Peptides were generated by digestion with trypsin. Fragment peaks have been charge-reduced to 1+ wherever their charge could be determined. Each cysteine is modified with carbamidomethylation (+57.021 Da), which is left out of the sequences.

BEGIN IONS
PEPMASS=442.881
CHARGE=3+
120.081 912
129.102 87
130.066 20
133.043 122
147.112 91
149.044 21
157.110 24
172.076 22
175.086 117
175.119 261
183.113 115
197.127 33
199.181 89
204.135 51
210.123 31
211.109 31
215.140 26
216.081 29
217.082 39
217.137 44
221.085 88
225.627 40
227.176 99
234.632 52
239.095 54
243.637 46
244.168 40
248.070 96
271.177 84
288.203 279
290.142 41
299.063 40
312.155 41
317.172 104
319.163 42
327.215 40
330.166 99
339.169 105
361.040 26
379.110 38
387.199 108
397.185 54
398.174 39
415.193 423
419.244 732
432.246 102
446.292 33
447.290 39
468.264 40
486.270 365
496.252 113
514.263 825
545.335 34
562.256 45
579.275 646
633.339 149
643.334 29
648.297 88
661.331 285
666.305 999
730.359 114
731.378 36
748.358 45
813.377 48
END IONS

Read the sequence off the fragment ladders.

The precursor is at m/z 442.881, its charge is 3+, and its neutral mass is 1325.621 Da.

y ions in order from the C-terminus, measured from water plus a proton (19.018):
y1 175.119: +156.101 = R
y2 288.203: +113.084 = L/I
y3 419.244: +131.041 = M
y4 579.275: +160.031 = C(+57.02)
y5 666.305: +87.030 = S
y6 813.377: +147.072 = F
Subtracting the last y ion from MH+: 513.25 = an unresolved gap

Start at 1.007 (a proton) and follow the b series from the N-terminus:
b? 415.193: +414.186 = an unresolved gap
b? 514.263: +99.070 = V
b? 661.331: +147.068 = F
b? 748.358: +87.027 = S

Together the steps give [gap 414.186]VFSCMLR, with each open stretch written as its mass. L stands for leucine or isoleucine, which have the same mass.

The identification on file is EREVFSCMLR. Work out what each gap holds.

414.186 Da is ERE, whose residues add up to 414.186.
The whole peptide comes to 1325.622 Da, against 1325.621 measured.

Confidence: 99%
Explained peaks: 120.081: imm(F), 133.043: imm(C(cam)), 157.110: y(1)-H2O, 175.119: y(1), 210.123: y(3) 2+, 248.070: internal SC, 271.177: y(2)-NH3, 288.203: y(2), 290.142: y(4) 2+, 379.110: internal SCM, 387.199: a(3), 397.185: b(3)-H2O, 415.193: b(3), 419.244: y(3), 486.270: a(4), 496.252: b(4)-H2O, 514.263: b(4), 579.275: y(4), 633.339: a(5), 648.297: y(5)-H2O, 661.331: b(5), 666.305: y(5), 730.359: b(6)-H2O, 748.358: b(6), 813.377: y(6)